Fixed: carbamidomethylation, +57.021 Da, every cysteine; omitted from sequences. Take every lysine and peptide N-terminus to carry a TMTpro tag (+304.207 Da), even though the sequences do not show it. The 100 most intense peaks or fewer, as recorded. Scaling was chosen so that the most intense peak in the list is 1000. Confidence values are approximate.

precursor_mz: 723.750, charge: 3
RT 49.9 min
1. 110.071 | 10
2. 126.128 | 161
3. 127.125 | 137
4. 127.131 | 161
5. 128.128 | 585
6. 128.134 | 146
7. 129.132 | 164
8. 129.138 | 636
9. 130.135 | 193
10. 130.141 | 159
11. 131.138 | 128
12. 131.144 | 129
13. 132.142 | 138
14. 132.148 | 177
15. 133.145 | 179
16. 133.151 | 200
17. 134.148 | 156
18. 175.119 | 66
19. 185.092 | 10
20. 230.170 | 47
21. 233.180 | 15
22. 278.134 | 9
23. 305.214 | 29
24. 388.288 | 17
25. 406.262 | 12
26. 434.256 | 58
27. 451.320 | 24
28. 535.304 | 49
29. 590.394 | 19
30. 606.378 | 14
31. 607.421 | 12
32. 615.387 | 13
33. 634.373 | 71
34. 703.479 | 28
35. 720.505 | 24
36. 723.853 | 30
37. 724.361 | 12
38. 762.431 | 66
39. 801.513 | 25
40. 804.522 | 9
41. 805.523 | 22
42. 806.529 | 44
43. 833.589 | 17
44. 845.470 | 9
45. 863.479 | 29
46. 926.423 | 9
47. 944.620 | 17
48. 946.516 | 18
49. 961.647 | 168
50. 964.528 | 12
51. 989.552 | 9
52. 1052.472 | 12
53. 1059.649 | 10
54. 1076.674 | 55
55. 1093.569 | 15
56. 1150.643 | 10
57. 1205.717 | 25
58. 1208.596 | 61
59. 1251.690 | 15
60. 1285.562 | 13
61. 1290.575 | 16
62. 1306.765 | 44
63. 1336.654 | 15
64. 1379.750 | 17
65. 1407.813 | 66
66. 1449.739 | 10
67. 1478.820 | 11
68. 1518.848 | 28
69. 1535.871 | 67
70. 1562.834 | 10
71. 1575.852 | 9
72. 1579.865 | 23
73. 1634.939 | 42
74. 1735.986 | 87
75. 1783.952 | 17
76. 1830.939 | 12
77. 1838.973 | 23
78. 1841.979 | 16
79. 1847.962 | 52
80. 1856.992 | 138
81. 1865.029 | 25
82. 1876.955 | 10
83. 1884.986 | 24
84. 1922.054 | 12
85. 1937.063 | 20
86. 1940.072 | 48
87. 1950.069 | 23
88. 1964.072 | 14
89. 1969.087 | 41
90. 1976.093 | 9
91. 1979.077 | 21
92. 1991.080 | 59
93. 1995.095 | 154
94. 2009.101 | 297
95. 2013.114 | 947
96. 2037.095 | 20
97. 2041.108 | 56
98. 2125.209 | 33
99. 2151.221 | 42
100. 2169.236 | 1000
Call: ETVQTTEDQILKR
Assignment confidence: firm, 99%
PTMs: only the fixed ones
Elemental formula: C81[13C]14H163N21[15N]4O31
Monoisotopic mass: 2168.2298 Da
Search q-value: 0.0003
From protein: Vinculin (Vcl, P85972)
Measured neutral mass: 2168.228 Da
Stretches of unproven order: none
Peak assignments:
- 2169.236: precursor
- 129.138: tag reporter
- 128.128: tag reporter
- 133.151: tag reporter
- 130.135: tag reporter
- 133.145: tag reporter
- 132.148: tag reporter
- 961.647: y5
- 129.132: tag reporter
- 126.128: tag reporter
- 127.131: tag reporter
- 130.141: tag reporter
- 134.148: tag reporter
- 128.134: tag reporter
- 132.142: tag reporter
- 127.125: tag reporter
- 131.144: tag reporter
- 131.138: tag reporter
- 1735.986: y12
- 634.373: b3
- 1535.871: y10
- 762.431: b4
- 175.119: y1
- 1407.813: y9
- 1208.596: b8
- 434.256: b1
- 1076.674: y6
- 535.304: b2
- 1306.765: y8
- 1634.939: y11
- 305.214: cleaved tag
- 863.479: b5
- 1518.848: y10-17
- 703.479: y3-17
- 1205.717: y7
- 720.505: y3
- 590.394: y2-17
- 946.516: b6-18
- 833.589: y4
- 944.620: y5-17
- 1336.654: b9
- 1093.569: b7
- 606.378: a3
- 964.528: b6
- 406.262: a1
- 607.421: y2
- 1449.739: b10
- 1059.649: y6-17
- 1562.834: b11
- 989.552: b12-17^2+
- 845.470: b5-18

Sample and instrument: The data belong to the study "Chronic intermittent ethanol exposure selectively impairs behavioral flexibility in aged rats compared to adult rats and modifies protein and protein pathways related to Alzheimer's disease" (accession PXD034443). Sample species: Rattus norvegicus. Sample details: material: hippocampus; time: young adult (8 weeks old at start); tmt mix: ethanol gavage and water gavage rats; fraction: 19. Protein cleavage by trypsin. The measurements were made on Q Exactive HF.